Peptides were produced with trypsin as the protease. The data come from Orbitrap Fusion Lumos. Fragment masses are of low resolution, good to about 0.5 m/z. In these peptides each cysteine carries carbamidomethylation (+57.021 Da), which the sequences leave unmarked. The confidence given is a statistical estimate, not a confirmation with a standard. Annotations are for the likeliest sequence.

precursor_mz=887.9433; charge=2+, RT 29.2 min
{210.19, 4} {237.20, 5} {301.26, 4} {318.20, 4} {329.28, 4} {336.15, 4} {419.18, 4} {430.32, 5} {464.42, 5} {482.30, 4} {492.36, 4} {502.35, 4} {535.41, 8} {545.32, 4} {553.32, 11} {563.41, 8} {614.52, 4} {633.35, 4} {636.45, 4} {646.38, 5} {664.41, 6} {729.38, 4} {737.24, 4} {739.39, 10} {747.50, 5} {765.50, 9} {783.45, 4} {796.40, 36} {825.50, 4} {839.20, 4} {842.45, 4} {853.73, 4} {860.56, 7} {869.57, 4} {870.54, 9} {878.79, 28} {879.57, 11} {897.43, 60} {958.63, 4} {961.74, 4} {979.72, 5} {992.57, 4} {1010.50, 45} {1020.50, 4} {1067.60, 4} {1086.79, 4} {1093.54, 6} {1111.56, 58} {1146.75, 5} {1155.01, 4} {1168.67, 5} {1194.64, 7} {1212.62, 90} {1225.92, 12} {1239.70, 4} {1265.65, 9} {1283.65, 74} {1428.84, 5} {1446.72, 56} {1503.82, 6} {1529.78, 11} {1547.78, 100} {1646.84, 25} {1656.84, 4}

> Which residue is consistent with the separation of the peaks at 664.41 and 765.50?
A residue mass of 101.05, that of threonine (T), matches the observed gap of 101.09.

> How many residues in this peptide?
It has 16 residues.

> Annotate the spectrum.
m/z 1547.78: y14+
m/z 1212.62: y11+
m/z 1283.65: y12+
m/z 897.43: y8+
m/z 1111.56: y10+
m/z 1446.72: y13+
m/z 1010.50: y9+
m/z 796.40: y7+
m/z 878.79: p-H2O++
m/z 1646.84: y15+
m/z 1529.78: y14-H2O+
m/z 553.32: y4+
m/z 739.39: y6+
m/z 765.50: b7+
m/z 1265.65: y12-H2O+
m/z 563.41: b5+
m/z 535.41: a5+
m/z 1194.64: y11-H2O+
m/z 860.56: b8-H2O+
m/z 664.41: b6+
m/z 747.50: b7-H2O+
m/z 646.38: b6-H2O+
m/z 979.72: b9+
m/z 464.42: a4+
m/z 1428.84: y13-H2O+
m/z 492.36: b4+
m/z 329.28: b3+
m/z 210.19: b2-H2O+
m/z 318.20: y2-NH3+
m/z 992.57: y9-H2O+
m/z 482.30: y3+
m/z 636.45: a6+
m/z 545.32: b5-H2O+
m/z 961.74: b9-H2O+
m/z 301.26: a3+

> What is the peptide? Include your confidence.
KVTYATTLTGGEAFCR
ID confidence: confident, 99%
Not ruled out: none close